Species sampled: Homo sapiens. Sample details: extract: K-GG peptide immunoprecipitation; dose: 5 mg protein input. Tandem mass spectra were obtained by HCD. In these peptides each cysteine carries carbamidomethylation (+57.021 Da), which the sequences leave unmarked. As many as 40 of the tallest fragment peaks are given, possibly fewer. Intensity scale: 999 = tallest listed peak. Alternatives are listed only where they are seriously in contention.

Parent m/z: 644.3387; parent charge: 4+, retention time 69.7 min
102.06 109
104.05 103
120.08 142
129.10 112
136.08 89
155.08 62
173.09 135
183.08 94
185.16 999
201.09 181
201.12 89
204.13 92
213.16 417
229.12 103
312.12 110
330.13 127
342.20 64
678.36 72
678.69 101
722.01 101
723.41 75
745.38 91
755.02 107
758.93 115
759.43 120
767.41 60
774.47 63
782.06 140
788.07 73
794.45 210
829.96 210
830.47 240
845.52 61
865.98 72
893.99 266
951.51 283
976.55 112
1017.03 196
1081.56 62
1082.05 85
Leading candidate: LVEAEMDGAAAAKQ(deam)VMALKDTIGKL
Probability: 90%
Not ruled out: none close
Calculated mass: 2573.3445 Da; Error: -7.3 ppm; Cleavages seen: 11 of 24; Protein match: Outer dense fiber protein 2 (ODF2, Q5BJF6); Position in protein: 211-235; Order not shown by the fragments: L1-V2, G8-A9, K13-L18, K19-L25
Fragment matches:
774.47 y7
723.41 y13 2+
758.93 y14 2+
794.45 y15 2+
829.96 y16 2+
893.99 y18 2+
951.51 y19 2+
1017.03 y20 2+
678.36 y20 3+
1081.56 y21 2+
788.07 y23 3+
213.16 b2
342.20 b3
185.16 a2
102.06 imm. E
104.05 imm. M
678.69 y20 3+ isotope
759.43 y14 2+ isotope
830.47 y16 2+ isotope